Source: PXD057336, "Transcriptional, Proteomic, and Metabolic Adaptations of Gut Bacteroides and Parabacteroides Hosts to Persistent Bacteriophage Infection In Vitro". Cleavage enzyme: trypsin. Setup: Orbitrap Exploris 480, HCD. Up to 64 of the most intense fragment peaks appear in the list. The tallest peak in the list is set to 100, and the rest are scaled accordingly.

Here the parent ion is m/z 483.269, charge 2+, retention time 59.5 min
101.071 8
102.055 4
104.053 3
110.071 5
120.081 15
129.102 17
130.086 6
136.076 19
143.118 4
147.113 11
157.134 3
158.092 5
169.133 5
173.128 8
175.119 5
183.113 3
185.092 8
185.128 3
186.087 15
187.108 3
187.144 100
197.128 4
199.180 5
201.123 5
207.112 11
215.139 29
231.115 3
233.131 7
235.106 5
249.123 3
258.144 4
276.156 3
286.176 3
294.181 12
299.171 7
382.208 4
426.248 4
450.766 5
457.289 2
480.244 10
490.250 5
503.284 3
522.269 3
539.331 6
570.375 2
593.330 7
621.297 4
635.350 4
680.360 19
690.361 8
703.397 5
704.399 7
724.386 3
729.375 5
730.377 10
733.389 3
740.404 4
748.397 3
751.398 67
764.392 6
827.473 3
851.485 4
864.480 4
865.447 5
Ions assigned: 147.113: y(1)+ +K, 294.181: y(2)+ +F, 480.244: y(4)+ +GE, 593.330: y(5)+ +I, 680.360: y(6)+ +S, 751.398: y(7)+ +A, 864.480: y(8)+ +L, 215.139: b(2)+ +TL, 286.176: b(3)+ +A, 129.102: y(1)-H2O+, 130.086: y(1)-NH3+, 733.389: y(7)-H2O+, 197.128: b(2)-H2O+, 187.144: a(2)+, 157.134: internal LA-CO, 173.128: internal SI-CO, 183.113: internal SI-H2O, 185.128: internal LA, 201.123: internal SI, 258.144: internal SIG, 102.055: Imm-E, 120.081: Imm-F
Top candidate: TLASIGEFK
Reliability: 99%
Molecular formula: C44H72N10O14
Theoretical neutral mass: 964.5229 Da
Intensity explained: 60%
Bond coverage: 7 of 8
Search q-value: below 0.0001
Precursor neutral mass: 964.523 Da